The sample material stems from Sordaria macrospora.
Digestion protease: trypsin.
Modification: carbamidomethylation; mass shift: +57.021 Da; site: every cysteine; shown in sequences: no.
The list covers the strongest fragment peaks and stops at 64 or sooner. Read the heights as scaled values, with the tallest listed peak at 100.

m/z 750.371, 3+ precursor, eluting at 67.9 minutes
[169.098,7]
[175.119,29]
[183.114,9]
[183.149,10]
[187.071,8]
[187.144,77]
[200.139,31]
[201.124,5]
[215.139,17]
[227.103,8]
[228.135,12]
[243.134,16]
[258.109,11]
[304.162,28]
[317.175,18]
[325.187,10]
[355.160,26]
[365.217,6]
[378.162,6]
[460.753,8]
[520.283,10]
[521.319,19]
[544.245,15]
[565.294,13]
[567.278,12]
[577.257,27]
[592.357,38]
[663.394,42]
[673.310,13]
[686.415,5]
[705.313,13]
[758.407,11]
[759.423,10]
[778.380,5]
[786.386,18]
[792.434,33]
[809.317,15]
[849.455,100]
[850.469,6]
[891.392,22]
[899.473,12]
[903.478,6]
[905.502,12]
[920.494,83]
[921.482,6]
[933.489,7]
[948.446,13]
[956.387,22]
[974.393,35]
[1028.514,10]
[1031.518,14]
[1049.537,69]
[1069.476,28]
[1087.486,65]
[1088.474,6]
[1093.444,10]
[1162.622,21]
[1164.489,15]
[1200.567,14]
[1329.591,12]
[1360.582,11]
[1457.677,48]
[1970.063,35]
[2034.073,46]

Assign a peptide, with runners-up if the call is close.
1. EGDPGHSFFLLEAGEAAAFKR [99%]

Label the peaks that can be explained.
175.119 = y1 | 521.319 = y4 | 592.357 = y5 | 663.394 = y6 | 792.434 = y7 | 849.455 = y8 | 920.494 = y9 | 460.753 = y9^2 | 1049.537 = y10 | 1162.622 = y11 | 187.071 = b2 | 974.393 = b9 | 1087.486 = b10 | 544.245 = b10^2 | 1200.567 = b11 | 1457.677 = b14 | 1031.518 = y10-18 | 809.317 = b8-18 | 956.387 = b9-18 | 1069.476 = b10-18 | 215.139 = internal LE-28 | 243.134 = internal LE | 258.109 = internal EAG | 673.310 = internal PGHSFF
Likely co-fragmented peptide: NLPLPEQPPVASDWQSADER (3+), giving 228.135 = b2 | 304.162 = y2 | 325.187 = b3 | 577.257 = y5 | 705.313 = y6 | 891.392 = y7 | 1164.489 = y10